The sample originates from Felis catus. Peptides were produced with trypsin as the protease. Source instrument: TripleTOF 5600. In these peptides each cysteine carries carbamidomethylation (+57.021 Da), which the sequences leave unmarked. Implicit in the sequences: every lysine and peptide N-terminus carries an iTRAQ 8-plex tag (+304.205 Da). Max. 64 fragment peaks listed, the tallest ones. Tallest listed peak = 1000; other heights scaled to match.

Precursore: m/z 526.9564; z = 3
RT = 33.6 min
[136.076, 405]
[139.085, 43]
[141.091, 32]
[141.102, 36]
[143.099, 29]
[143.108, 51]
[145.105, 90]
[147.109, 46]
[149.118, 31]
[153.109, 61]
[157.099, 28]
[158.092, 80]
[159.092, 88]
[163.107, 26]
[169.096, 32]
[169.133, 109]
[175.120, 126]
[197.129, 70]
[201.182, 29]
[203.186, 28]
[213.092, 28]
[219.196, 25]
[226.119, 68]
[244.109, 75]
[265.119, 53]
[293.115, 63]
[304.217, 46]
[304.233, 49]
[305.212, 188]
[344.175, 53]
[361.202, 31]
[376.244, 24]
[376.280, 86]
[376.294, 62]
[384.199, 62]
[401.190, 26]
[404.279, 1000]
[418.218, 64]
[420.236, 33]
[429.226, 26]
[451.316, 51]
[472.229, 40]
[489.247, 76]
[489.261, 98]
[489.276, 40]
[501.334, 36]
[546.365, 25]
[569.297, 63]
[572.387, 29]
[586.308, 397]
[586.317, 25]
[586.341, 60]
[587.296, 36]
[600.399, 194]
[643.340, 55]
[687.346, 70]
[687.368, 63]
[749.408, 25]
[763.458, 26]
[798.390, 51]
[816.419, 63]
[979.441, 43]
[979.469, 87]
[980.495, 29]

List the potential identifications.
VPVYETPAGWR
Confidence: 0.99

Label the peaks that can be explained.
175.12 is y1 +R; 361.20 is y2 +W; 418.22 is y3 +G; 489.26 is y4 +A; 586.31 is y5 +P; 687.37 is y6 +T; 979.47 is y8 +YE; 404.28 is b1 +V; 501.33 is b2 +P; 600.40 is b3 +V; 763.46 is b4 +Y; 158.09 is y1-NH3; 344.18 is y2-NH3; 401.19 is y3-NH3; 472.23 is y4-NH3; 798.39 is y7-H2O; 376.28 is a1; 141.10 is internal PA-CO; 169.10 is internal PA; 169.13 is internal PV-CO; 197.13 is internal PV; 226.12 is internal PAG; 244.11 is internal GW; 265.12 is internal YE-CO; 293.12 is internal YE; 136.08 is imm(Y); 159.09 is imm(W); 305.21 is intact tag

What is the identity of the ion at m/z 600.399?
m/z 600.399 is b3: the first 3 residues (VPV), charge 1+.

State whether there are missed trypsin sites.
There are none.

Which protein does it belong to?
Phosphoglucomutase 5 (PGM5, A0ABI7ZEQ0), residues 355 to 365.